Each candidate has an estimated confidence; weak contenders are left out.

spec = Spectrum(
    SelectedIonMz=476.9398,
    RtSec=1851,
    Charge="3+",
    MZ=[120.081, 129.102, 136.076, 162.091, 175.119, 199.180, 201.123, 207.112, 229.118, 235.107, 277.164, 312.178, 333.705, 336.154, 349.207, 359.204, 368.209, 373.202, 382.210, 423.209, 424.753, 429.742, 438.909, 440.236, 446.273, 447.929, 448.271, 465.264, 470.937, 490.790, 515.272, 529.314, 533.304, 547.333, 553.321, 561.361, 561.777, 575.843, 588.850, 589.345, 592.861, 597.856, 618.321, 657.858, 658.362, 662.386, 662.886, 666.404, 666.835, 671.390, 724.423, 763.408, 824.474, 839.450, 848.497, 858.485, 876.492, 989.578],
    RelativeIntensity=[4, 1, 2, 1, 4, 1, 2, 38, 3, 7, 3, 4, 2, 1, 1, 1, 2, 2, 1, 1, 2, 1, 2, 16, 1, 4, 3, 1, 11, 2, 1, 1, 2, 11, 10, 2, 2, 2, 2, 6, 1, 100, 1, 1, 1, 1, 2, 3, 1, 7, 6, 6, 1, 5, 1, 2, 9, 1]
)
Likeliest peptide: SFTLRSALIQHR
Confidence: confident, 99%
PTMs: none
Matched intensity: 84%
Cleavages seen: 10 of 11
Order taken from the database: S6-A7
What each peak is: 120.08 (imm. F), 175.12 (y1), 207.11 (a2), 235.11 (b2), 277.16 (y4(2+)), 312.18 (y2), 333.71 (y5(2+)), 336.15 (b3), 373.20 (b7-H2O(2+)), 382.21 (b7(2+)), 423.21 (y3-NH3), 429.74 (b8-H2O(2+)), 440.24 (y3), 447.93 (y11(3+)), 470.94 (precursor-H2O(3+)), 490.79 (y8(2+)), 547.33 (y9(2+)), 553.32 (y4), 588.85 (y10-H2O(2+)), 589.35 (y10-NH3(2+)), 597.86 (y10(2+)), 662.39 (y11-H2O(2+)), 662.89 (y11-H2O(2+) iso1), 666.40 (y5), 671.39 (y11(2+)), 763.41 (b7), 824.47 (y7), 848.50 (a8), 858.49 (b8-H2O), 876.49 (b8), 989.58 (b9)

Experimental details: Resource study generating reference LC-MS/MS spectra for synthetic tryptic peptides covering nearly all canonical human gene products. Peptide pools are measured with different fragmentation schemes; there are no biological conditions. Conditions of this sample: run type: standard. Spectra were acquired by HCD fragmentation. The peptides are synthetic standards.